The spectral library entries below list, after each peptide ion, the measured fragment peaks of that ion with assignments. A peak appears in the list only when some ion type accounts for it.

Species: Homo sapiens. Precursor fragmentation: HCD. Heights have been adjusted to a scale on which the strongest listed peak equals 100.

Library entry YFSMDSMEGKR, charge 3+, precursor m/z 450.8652
102.056, 4 "imm. E"; 104.053, 15 "imm. M"; 120.081, 59 "imm. F"; 136.076, 100 "imm. Y"; 158.092, 3 "y1-NH3"
175.119, 24 "y1"; 191.085, 22 "int(SM-CO)"; 207.113, 7 "int(FS-CO)"; 219.080, 9 "int(SM)"; 235.108, 5 "int(FS)"
247.075, 3 "int(MD)"; 283.144, 28 "a2"; 311.139, 3 "b2"; 334.107, 6 "int(SMD)"; 354.179, 4 "y6 2+"
360.236, 13 "y3"; 411.693, 6 "y7 2+"; 477.212, 5 "y8 2+"; 489.279, 15 "y4"; 520.729, 9 "y9 2+"
620.320, 11 "y5"; 707.352, 21 "y6"; 804.368, 4 "y7-H2O"; 822.378, 44 "y7"; 953.419, 8 "y8"
1040.451, 4 "y9"
Probability correct: 0.99

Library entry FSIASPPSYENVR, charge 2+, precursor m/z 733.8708
102.055, 12 "imm. E"; 120.081, 65 "imm. F"; 136.076, 23 "imm. Y"; 157.097, 8 "int(SP-CO)"; 157.134, 7 "int(IA-CO)"
158.092, 5 "y1-NH3"; 159.076, 7 "int(AS)"; 173.128, 11 "int(SI-CO)"; 175.119, 24 "y1"; 185.092, 7 "int(SP)"
185.129, 7 "int(IA)"; 201.124, 18 "int(SI)"; 207.112, 11 "a2"; 217.098, 9 "b2-H2O"; 235.107, 24 "b2"
272.159, 13 "int(SIA)"; 330.181, 34 "b3-H2O"; 348.193, 9 "b3"; 388.230, 7 "y3"; 432.714, 10 "y7 2+"
481.240, 61 "y8 2+"; 767.365, 6 "y6"; 864.422, 30 "y7"; 961.473, 100 "y8"; 1048.503, 41 "y9"
1119.542, 27 "y10"
Probability correct: 0.99

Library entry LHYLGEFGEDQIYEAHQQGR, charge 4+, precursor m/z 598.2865
175.119, 33 "y1"; 187.072, 44 "int(GE)"; 205.097, 15 "int(FG)"; 209.103, 14 "int(AH)"; 223.156, 23 "a2"
242.149, 12 "int(QI)"; 244.093, 59 "int(DQ)"; 249.159, 19 "int(YL-CO)"; 251.150, 70 "b2"; 265.118, 14 "int(YE-CO)"
277.154, 13 "int(YL)"; 293.113, 23 "int(YE)"; 301.129, 12 "int(HY)"; 302.098, 15 "int(GED)"; 313.161, 22 "y5 2+"
348.680, 26 "y6 2+"; 360.199, 31 "y3"; 414.213, 72 "b3"; 471.233, 15 "y4-NH3"; 488.258, 63 "y4"
494.734, 45 "y8 2+"; 527.298, 17 "b4"; 551.279, 20 "y9 2+"; 584.317, 19 "b5"; 606.795, 17 "y10-NH3 2+"
625.318, 73 "y5"; 685.365, 17 "a6"; 696.354, 100 "y6"; 713.361, 61 "b6"; 825.397, 55 "y7"
860.437, 15 "b7"; 917.450, 18 "b8"; 988.461, 89 "y8"; 1101.542, 19 "y9"
Probability correct: 0.99

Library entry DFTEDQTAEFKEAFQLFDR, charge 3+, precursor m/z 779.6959
173.092, 3 "int(TA)"; 175.119, 24 "y1"; 201.088, 3 "int(AE)"; 203.103, 10 "int(TE-CO)"; 213.087, 8 "int(TE-H2O)"
231.097, 5 "int(TE)"; 235.108, 100 "a2"; 244.093, 8 "int(DQ)"; 263.103, 22 "b2"; 276.172, 4 "int(FK)"
302.136, 3 "int(TAE)"; 346.137, 11 "b3-H2O"; 364.151, 4 "b3"; 437.215, 8 "y3"; 475.183, 3 "b4-H2O"
550.297, 11 "y4"; 661.337, 3 "y5-NH3"; 678.356, 15 "y5"; 750.881, 3 "y12 2+"; 751.377, 3 "y12 2+ iso1"
825.438, 19 "y6"; 896.466, 29 "y7"; 922.948, 4 "y15 2+"; 1025.512, 35 "y8"; 1037.994, 3 "y17 2+"
1038.501, 4 "y17 2+ iso1"; 1153.605, 16 "y9"; 1300.674, 13 "y10"; 1429.732, 8 "y11"; 1500.756, 4 "y12"
1501.753, 8 "y12 iso1"
Probability correct: 0.99

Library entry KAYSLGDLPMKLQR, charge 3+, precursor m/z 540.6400
136.076, 23 "imm. Y"; 173.130, 9 "int(SL-CO)"; 175.120, 26 "y1"; 183.114, 8 "b2-NH3"; 201.107, 8 "int(PM-CO)"
201.125, 7 "int(SL)"; 229.103, 5 "int(PM)"; 260.144, 3 "int(MK)"; 286.143, 4 "int(LGD)"; 303.179, 6 "y2"
322.143, 5 "int(AYS)"; 373.175, 10 "int(SLGD)"; 386.732, 18 "y6 2+"; 416.266, 25 "y3"; 443.275, 6 "y7 2+"
544.361, 35 "y4"; 563.325, 6 "b5"; 675.407, 34 "y5"; 735.373, 25 "b7"; 772.453, 100 "y6"
885.542, 10 "y7"; 1057.582, 17 "y9"
Probability correct: 0.99

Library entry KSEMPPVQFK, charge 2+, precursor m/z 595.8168
120.081, 5 "imm. F"; 129.103, 70 "y1-H2O"; 130.087, 5 "y1-NH3"; 147.113, 16 "y1"; 198.124, 5 "b2-H2O"
199.109, 4 "b2-NH3"; 216.135, 14 "b2"; 217.082, 10 "int(SE)"; 294.182, 27 "y2"; 327.167, 4 "b3-H2O"
328.151, 3 "b3-NH3"; 345.177, 8 "b3"; 348.123, 4 "int(SEM)"; 404.228, 4 "y3-H2O"; 405.213, 4 "y3-NH3"
422.239, 17 "y3"; 458.207, 7 "b4-H2O"; 476.218, 26 "b4"; 569.311, 4 "int(PPVQF)"; 587.306, 46 "precursor-NH3 2+"
618.362, 10 "y5"; 715.415, 100 "y6"; 769.391, 12 "b7"; 846.457, 18 "y7"; 897.451, 16 "b8"
975.497, 20 "y8"; 1044.522, 10 "b9"; 1062.530, 54 "y9"
Probability correct: 0.99